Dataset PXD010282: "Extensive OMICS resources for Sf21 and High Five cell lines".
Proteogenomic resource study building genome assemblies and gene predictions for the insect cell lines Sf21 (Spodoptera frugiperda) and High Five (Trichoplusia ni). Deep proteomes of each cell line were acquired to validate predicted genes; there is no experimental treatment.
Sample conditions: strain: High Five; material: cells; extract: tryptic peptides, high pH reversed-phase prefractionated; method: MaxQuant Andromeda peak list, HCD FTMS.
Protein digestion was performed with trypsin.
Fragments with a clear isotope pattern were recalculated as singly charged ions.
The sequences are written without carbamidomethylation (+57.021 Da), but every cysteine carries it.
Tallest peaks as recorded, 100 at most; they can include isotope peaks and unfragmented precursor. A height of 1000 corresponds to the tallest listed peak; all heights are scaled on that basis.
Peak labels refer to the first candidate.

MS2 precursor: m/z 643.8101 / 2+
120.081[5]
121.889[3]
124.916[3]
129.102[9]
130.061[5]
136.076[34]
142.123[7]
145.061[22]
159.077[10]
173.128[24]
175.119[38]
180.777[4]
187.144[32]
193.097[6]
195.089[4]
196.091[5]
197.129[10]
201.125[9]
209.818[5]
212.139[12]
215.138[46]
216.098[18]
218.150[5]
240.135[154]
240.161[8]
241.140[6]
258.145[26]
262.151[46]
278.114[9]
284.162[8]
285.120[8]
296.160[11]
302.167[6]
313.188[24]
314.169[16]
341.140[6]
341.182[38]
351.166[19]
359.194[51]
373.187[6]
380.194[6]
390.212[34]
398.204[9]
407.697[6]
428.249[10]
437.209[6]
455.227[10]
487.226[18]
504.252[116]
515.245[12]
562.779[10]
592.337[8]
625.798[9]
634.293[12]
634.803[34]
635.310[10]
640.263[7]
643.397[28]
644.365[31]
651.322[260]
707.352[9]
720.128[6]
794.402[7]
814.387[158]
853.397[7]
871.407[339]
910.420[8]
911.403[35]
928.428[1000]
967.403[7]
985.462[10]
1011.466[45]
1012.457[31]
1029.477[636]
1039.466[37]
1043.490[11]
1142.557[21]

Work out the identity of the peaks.
928.43	y8
1029.48	y9
871.41	y7
651.32	y5
814.39	y6
240.14	b3-H2O
504.25	y4
359.19	b4
215.14	int. LT
262.15	y2
1011.47	y9-H2O
341.18	b4-H2O
175.12	y1
911.40	y8-NH3
136.08	immonium Y
634.80	prec-H2O 2+
390.21	y3
187.14	int. LT-CO
1012.46	y9-NH3
258.15	b3
173.13	int. SL-CO
145.06	b2
1142.56	y10
487.23	y4-NH3
216.10	int. QS
515.25	y9 2+
634.29	y5-NH3
562.78	y10-H2O 2+
635.31	prec-H2O 2+ iso1
197.13	int. LT-H2O
159.08	int. TG
455.23	b6-H2O
201.13	int. SL
278.11	int. GGY
398.20	b5-H2O
910.42	y8-H2O
853.40	y7-H2O
407.70	y6 2+
373.19	y3-NH3
241.14	b3-H2O iso1
120.08	immonium F

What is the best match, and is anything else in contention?
GSLTGGYFNQSR (high)

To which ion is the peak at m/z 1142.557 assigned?
The peak at m/z 1142.557 is assigned to y10, which represents the last 10 residues (LTGGYFNQSR), charge 1+.